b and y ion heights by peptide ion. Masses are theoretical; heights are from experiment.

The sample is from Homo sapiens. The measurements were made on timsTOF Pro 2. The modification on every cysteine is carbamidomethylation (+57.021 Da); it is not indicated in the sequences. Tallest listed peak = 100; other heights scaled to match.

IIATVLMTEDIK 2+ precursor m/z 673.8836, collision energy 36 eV
227.175	57	b2
298.213	80	b3
375.224	90	y3
399.260	49	b4
504.266	100	y4
605.314	66	y5
736.355	64	y6
849.439	64	y7
948.507	38	y8
1049.555	58	y9
1120.592	68	y10

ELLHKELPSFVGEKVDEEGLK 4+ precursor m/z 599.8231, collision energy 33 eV
247.142	51	b4²⁺
317.218	50	y3
446.261	47	y4
493.277	69	b4
524.295	34	b9²⁺
552.283	55	y10²⁺
575.304	61	y5
601.817	92	y11²⁺
621.372	39	b5
647.364	62	b11²⁺
675.351	48	y12²⁺
690.330	72	y6
718.867	79	y13²⁺
740.396	52	b13²⁺
750.414	25	b6
767.393	67	y14²⁺
789.399	31	y7
863.499	57	b7
888.457	36	y16²⁺
917.494	81	y8
952.504	100	y17²⁺
1046.536	61	y9
1047.583	41	b9
1103.558	66	y10
1202.626	56	y11

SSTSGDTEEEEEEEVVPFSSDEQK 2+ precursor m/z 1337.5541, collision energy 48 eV
693.305	100	y6
765.290	50	b8
937.426	68	y8
1036.495	76	y9
1264.606	41	y11
1638.614	88	b15

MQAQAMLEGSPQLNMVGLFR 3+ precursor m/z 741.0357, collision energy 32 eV
260.106	53	b2
459.202	42	b4
492.293	60	y4
530.239	54	b5
587.824	92	y10²⁺
591.361	55	y5
631.340	100	y11²⁺
659.850	32	y12²⁺
661.280	47	b6
722.402	35	y6
724.372	71	y13²⁺
774.364	38	b7
780.914	50	y14²⁺
836.445	32	y7
903.406	33	b8
949.529	44	y8
960.428	60	b9
1047.460	33	b10
1174.640	28	y10
1261.672	27	y11
1447.736	62	y13

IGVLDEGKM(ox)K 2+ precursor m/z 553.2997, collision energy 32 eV
270.181	100	b3
479.265	82	y4
608.307	78	y5
723.334	43	y6
836.418	81	y7
992.508	84	y9

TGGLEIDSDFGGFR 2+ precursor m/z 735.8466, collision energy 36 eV
216.098	23	b3
322.187	40	y2
329.182	35	b4
379.209	26	y3
436.230	23	y4
458.225	29	b5
571.309	33	b6
583.299	30	y5
686.336	18	b7
698.326	45	y6
773.368	18	b8
785.358	30	y7
888.395	20	b9
900.385	100	y8
1013.469	60	y9
1035.463	22	b10
1142.511	10	y10
1312.617	39	y12

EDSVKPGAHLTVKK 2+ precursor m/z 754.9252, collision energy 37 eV
725.467	25	y6
921.442	64	b9
950.578	100	y9
1078.673	24	y10
1234.643	69	b12

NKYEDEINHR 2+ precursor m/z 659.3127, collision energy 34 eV
243.145	59	b2
312.178	33	y2
406.208	59	b3
426.221	33	y3
535.251	40	b4
539.305	39	y4
650.278	43	b5
668.347	70	y5
779.321	54	b6
783.374	83	y6
892.405	36	b7
912.417	100	y7
1006.448	17	b8
1075.480	78	y8
1203.575	28	y9

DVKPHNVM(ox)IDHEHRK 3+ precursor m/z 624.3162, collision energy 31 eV
343.198	65	b3
353.691	96	y5²⁺
411.204	100	y6²⁺
569.315	70	y4
706.374	59	y5
716.338	44	b12²⁺
764.875	80	y12²⁺
790.421	70	b7
821.401	46	y6
934.485	74	y7

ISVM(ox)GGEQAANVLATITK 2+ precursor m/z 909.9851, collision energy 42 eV
447.227	56	b4
504.249	86	b5
533.329	66	y5
646.413	65	y6
690.313	79	b7
818.371	100	b8
859.525	48	y8
930.562	75	y9
1001.599	57	y10
1129.658	70	y11
1315.722	22	y13
1372.743	32	y14
1571.810	51	b16

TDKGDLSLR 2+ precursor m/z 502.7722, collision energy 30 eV
375.235	100	y3
402.198	65	b4
488.319	46	y4
517.225	66	b5
603.346	46	y5
630.309	44	b6
660.367	65	y6
788.462	44	y7
903.489	21	y8